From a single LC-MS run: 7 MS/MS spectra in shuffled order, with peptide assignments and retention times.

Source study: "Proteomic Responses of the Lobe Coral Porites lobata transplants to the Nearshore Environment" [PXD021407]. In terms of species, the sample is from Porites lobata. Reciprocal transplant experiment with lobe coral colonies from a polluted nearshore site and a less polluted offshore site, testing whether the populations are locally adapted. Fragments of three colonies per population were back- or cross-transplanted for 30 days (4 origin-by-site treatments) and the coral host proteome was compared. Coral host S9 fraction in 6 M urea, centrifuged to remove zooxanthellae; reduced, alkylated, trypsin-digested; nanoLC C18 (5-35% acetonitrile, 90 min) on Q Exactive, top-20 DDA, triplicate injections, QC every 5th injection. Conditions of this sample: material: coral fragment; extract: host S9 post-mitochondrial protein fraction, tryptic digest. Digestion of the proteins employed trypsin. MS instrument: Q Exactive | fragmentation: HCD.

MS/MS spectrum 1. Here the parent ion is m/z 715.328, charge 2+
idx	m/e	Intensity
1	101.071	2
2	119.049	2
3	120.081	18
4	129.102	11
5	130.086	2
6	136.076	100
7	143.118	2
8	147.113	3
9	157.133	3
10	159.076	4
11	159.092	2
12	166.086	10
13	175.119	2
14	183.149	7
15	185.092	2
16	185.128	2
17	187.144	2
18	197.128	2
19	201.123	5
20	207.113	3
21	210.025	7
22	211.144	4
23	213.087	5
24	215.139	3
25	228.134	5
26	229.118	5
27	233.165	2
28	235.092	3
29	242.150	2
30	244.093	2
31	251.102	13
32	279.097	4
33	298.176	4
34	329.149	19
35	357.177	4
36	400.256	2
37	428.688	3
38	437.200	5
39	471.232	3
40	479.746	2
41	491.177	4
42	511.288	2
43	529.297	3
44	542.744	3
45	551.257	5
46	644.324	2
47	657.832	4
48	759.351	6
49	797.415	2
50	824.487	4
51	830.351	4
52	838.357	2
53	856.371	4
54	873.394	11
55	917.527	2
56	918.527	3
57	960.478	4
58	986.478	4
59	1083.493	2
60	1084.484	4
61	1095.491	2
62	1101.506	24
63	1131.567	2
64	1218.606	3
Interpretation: TGLKEDDNLDYF [0.99]
Peak assignments:
- y1 +F, 166.09
- y2 +Y, 329.15
- b2 +TG, 159.08
- b4 +LK, 400.26
- b5 +E, 529.30
- b6 +D, 644.32
- b7 +D, 759.35
- b8 +N, 873.39
- b8++, 437.20
- b9 +L, 986.48
- b10 +D, 1101.51
- b10++, 551.26
- b5-H2O, 511.29
- b8-NH3, 856.37
- b8-NH3++, 428.69
- b10-H2O, 1083.49
- b10-NH3, 1084.48
- b10-NH3++, 542.74
- int(LD-CO), 201.12
- int(NL), 228.13
- int(LD), 229.12
- int(DY-CO), 251.10
- int(DY), 279.10
- imm(F), 120.08
- imm(Y), 136.08
Elution time: 61.4 minutes

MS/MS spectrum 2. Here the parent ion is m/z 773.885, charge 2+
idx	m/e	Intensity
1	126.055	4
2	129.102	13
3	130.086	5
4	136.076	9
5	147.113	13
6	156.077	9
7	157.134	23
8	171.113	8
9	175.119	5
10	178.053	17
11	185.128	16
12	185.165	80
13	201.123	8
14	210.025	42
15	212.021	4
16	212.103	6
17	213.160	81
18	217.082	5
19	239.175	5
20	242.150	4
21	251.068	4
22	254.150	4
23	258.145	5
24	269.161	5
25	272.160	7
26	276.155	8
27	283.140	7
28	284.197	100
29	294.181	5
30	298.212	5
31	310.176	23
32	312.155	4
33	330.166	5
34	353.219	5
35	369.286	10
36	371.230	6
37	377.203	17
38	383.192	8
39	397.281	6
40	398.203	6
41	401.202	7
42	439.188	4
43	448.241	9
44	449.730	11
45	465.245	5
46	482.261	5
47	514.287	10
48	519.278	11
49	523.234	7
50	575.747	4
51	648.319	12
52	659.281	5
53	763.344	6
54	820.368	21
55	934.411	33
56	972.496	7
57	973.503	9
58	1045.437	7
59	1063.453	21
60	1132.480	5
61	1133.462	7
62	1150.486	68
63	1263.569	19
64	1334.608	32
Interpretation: LVALSENGDEAATEK [0.99]
Peak assignments:
- y1 +K, 147.11
- y2 +E, 276.16
- y3 +T, 377.20
- y4 +A, 448.24
- y5 +A, 519.28
- y6 +E, 648.32
- y7 +D, 763.34
- y8 +G, 820.37
- y9 +N, 934.41
- y10 +E, 1063.45
- y11 +S, 1150.49
- y11++, 575.75
- y12 +L, 1263.57
- y13 +A, 1334.61
- b2 +LV, 213.16
- b3 +A, 284.20
- b4 +L, 397.28
- y1-H2O, 129.10
- y1-NH3, 130.09
- y2-H2O, 258.15
- y10-H2O, 1045.44
- y11-H2O, 1132.48
- y11-NH3, 1133.46
- a2, 185.17
- a4, 369.29
- int(AL-CO), 157.13
- int(VA), 171.11
- int(AL), 185.13
- int(LS), 201.12
- int(SE), 217.08
- int(ALS-H2O), 254.15
- int(ALS), 272.16
- int(LSE-H2O), 312.16
- int(LSE), 330.17
- int(VALS), 371.23
- int(ALSE), 401.20
Elution time: 38.6 minutes

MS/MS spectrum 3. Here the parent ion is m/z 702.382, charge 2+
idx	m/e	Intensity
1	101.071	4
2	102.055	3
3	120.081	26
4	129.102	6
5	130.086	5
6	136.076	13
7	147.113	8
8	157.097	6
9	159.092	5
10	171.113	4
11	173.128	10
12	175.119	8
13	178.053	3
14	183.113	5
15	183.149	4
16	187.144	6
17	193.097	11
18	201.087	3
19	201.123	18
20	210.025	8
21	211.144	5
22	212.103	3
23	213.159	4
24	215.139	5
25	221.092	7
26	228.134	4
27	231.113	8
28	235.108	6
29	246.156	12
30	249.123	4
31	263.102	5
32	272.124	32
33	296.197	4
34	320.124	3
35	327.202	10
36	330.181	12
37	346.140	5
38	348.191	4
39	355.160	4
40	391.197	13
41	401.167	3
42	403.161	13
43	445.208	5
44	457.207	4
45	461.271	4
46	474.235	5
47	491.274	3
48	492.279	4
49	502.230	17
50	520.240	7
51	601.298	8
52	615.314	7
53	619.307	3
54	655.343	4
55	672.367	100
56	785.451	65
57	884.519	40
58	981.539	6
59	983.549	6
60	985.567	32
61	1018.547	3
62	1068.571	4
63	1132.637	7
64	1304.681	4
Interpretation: VGDFTVLPLSEAR [0.99]
Peak assignments:
- y1 +R, 175.12
- y2 +A, 246.16
- y6, 672.37
- y7 +L, 785.45
- y8 +V, 884.52
- y9 +T, 985.57
- y10 +F, 1132.64
- y12 +GD, 1304.68
- b2 +VG, 157.10
- b3 +D, 272.12
- b5 +FT, 520.24
- b6 +V, 619.31
- y4-NH3, 445.21
- y6-NH3, 655.34
- b5-H2O, 502.23
- b6-H2O, 601.30
- a2, 129.10
- int(TV-CO), 173.13
- int(TV-H2O), 183.11
- int(LP-CO), 183.15
- int(EA), 201.09
- int(TV), 201.12
- int(LP), 211.14
- int(VL), 213.16
- int(FT-H2O), 231.11
- int(DF-CO), 235.11
- int(FT), 249.12
- int(DF), 263.10
- int(GDF), 320.12
- int(FTV-H2O), 330.18
- int(FTV), 348.19
- imm(E), 102.06
- imm(F), 120.08
Elution time: 67.2 minutes

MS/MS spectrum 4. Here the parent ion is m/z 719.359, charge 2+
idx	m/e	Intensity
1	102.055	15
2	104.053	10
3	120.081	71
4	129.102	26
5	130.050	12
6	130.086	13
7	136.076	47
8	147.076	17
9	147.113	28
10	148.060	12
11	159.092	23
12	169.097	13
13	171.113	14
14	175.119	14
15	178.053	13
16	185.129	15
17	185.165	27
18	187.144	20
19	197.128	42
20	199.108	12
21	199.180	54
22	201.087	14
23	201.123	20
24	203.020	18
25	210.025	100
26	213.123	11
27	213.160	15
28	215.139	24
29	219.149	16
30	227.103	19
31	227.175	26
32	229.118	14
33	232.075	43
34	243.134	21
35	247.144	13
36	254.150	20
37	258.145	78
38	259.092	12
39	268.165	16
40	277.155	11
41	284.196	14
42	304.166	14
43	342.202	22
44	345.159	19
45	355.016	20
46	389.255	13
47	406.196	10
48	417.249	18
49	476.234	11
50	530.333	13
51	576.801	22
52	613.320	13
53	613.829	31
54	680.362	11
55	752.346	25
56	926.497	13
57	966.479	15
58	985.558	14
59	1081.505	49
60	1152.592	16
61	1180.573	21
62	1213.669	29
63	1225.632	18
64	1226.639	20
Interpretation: SGLVDTLFEEAEK [0.99]
Peak assignments:
- y1 +K, 147.11
- y4 +EAE, 476.23
- y6 +FE, 752.35
- y8 +TL, 966.48
- y9 +D, 1081.51
- y10 +V, 1180.57
- b3 +SGL, 258.15
- y1-H2O, 129.10
- y1-NH3, 130.09
- imm(E), 102.06
- imm(F), 120.08
Elution time: 77.0 minutes

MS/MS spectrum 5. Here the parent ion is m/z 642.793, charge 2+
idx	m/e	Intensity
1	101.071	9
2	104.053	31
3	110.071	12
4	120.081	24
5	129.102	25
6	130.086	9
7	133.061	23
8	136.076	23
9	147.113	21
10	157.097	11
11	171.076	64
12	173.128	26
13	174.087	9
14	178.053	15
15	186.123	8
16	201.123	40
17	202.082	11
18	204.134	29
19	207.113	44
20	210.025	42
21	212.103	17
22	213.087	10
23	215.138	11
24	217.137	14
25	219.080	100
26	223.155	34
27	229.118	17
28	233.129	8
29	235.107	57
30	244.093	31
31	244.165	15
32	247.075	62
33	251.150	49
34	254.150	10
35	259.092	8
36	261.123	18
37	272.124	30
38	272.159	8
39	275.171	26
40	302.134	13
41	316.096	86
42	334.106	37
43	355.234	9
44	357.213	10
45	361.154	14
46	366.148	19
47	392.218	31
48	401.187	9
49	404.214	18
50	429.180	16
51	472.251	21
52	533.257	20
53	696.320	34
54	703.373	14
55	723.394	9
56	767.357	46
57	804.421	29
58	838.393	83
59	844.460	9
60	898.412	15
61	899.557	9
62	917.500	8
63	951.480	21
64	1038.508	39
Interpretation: DMSLAAYEEAGK [0.99]
Peak assignments:
- y1 +K, 147.11
- y2 +G, 204.13
- y3 +A, 275.17
- y4 +E, 404.21
- y5 +E, 533.26
- y6 +Y, 696.32
- y7 +A, 767.36
- y8 +A, 838.39
- y9 +L, 951.48
- y10 +S, 1038.51
- b2 +DM, 247.08
- b3 +S, 334.11
- y1-H2O, 129.10
- y1-NH3, 130.09
- y2-H2O, 186.12
- b3-H2O, 316.10
- b4-H2O, 429.18
- a2, 219.08
- int(SL-CO), 173.13
- int(SL), 201.12
- int(AY-CO), 207.11
- int(AY), 235.11
- int(SLA-H2O), 254.15
- int(EE), 259.09
- int(SLA), 272.16
- imm(M), 104.05
- imm(Y), 136.08
Elution time: 51.8 minutes

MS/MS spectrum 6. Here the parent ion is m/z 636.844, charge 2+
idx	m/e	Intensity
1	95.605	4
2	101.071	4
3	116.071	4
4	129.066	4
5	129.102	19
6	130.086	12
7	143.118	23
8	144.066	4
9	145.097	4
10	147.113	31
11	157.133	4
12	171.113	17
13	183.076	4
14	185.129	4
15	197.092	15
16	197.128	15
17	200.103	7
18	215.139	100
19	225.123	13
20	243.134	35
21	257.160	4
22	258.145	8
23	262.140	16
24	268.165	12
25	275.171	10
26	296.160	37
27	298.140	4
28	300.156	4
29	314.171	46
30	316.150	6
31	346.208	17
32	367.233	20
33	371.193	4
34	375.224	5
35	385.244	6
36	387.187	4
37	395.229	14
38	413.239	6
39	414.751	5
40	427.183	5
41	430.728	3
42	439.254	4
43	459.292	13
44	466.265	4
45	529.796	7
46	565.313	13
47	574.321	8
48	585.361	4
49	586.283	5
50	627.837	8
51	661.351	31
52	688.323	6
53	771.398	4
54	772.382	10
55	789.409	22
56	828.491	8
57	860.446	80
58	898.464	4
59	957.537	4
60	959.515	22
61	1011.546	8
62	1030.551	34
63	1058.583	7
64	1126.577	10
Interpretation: (ac)-TATESRPLLDK [0.99]
Peak assignments:
- y1 +K, 147.11
- y2 +D, 262.14
- y3 +L, 375.22
- y5 +PL, 585.36
- y7 +SR, 828.49
- y7++, 414.75
- y8 +E, 957.54
- y9 +T, 1058.58
- y9++, 529.80
- y10++ +A, 565.31
- b1 +(ac)-T, 144.07
- b3 +AT, 316.15
- b6 +ESR, 688.32
- b8 +PL, 898.46
- b9 +L, 1011.55
- b10 +D, 1126.58
- y1-H2O, 129.10
- y1-NH3, 130.09
- b2-H2O, 197.09
- b3-H2O, 298.14
- b4-H2O, 427.18
- a1, 116.07
- prec-H2O++, 627.84
- int(PLLD), 439.25
Elution time: 38.0 minutes

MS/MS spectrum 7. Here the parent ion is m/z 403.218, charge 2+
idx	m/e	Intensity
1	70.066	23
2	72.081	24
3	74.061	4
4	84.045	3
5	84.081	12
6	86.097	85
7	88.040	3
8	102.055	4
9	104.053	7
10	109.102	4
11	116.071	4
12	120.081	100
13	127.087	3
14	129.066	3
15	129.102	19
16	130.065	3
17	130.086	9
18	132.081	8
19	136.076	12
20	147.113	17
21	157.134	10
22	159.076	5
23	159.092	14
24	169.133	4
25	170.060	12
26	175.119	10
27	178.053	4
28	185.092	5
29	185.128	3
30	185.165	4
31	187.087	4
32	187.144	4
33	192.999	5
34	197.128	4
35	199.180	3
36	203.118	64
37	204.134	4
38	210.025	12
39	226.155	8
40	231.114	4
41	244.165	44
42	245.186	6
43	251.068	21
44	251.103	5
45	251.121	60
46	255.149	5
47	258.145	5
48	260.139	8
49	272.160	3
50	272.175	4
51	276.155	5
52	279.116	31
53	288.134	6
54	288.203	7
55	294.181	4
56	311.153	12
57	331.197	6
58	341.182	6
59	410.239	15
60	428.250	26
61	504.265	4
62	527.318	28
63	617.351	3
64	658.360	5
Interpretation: FMVPSPK [0.99]
Peak assignments:
- y1 +K, 147.11
- y2 +P, 244.17
- y3 +S, 331.20
- y4 +P, 428.25
- y5 +V, 527.32
- y6 +M, 658.36
- b2 +FM, 279.12
- y1-H2O, 129.10
- y1-NH3, 130.09
- y2-H2O, 226.16
- y4-H2O, 410.24
- a2, 251.12
- int(VP-CO), 169.13
- int(PS), 185.09
- int(VP), 197.13
- int(MV), 231.11
- imm(P), 70.07
- imm(V), 72.08
- imm(K-NH3), 84.08
- imm(M), 104.05
- imm(F), 120.08
Elution time: 42.9 minutes